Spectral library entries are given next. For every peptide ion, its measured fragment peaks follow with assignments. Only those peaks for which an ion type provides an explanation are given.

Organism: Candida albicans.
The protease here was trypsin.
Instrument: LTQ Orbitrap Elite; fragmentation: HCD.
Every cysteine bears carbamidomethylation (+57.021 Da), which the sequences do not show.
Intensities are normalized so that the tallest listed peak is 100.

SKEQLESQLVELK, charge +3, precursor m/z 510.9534
101.07   31 immonium Q, 102.06   61 immonium E, 129.10   100 y1-18,
130.09   61 y1-17, 147.11   71 y1, 216.13   16 b2,
260.20   46 y2, 371.23   19 y3-18, 389.24   17 y3,
473.24   14 b4, 488.31   28 y4, 601.39   21 y5,
816.49   15 y7
Certainty: confident, 99%

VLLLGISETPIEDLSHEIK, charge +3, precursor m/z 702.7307
102.06   8 immonium E, 110.07   13 immonium H, 129.10   25 y1-18,
130.09   13 y1-17, 147.11   23 y1, 185.17   100 a2,
213.16   82 b2, 260.20   6 y2, 284.20   16 internal LLG,
318.13   8 internal SET, 326.25   21 b3, 371.23   5 y3-18,
590.82   15 y10^2, 613.33   7 y5, 641.35   6 y11^2,
841.45   7 y7, 970.49   12 y8, 1180.63   34 y10,
1281.67   9 y11
Certainty: confident, 99%